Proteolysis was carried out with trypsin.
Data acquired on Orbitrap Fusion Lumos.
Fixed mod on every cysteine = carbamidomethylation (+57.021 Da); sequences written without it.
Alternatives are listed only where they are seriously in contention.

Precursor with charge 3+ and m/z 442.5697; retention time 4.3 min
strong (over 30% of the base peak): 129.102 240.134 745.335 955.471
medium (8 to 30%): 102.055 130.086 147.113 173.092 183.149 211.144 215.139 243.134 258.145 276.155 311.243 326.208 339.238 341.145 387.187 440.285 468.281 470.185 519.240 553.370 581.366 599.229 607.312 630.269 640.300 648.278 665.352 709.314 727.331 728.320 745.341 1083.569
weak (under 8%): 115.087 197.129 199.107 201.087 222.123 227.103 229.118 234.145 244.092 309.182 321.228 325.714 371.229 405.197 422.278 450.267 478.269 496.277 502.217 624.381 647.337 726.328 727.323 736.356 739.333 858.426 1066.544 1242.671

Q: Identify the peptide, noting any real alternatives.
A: LEKPLPENEEK (99%)

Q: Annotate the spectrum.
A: 102.055 -> imm. E; 129.102 -> y1-H2O; 130.086 -> y1-NH3; 147.113 -> y1; 183.149 -> int. PL-CO; 199.107 -> int. PE-CO; 211.144 -> int. PL; 215.139 -> a2; 227.103 -> int. PE; 243.134 -> b2; 244.092 -> int. EN; 258.145 -> y2-H2O; 276.155 -> y2; 339.238 -> int. KPL; 341.145 -> int. PEN; 371.229 -> b3; 387.187 -> y3-H2O; 405.197 -> y3; 440.285 -> a4; 450.267 -> b4-H2O; 468.281 -> b4; 470.185 -> int. PENE; 502.217 -> y4-NH3; 519.240 -> y4; 553.370 -> a5; 581.366 -> b5; 599.229 -> int. PENEE; 630.269 -> y5-H2O; 648.278 -> y5; 727.323 -> y6-H2O; 745.335 -> y6; 858.426 -> y7; 955.471 -> y8; 1066.544 -> y9-NH3; 1083.569 -> y9

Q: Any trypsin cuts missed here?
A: Missed sites: 0.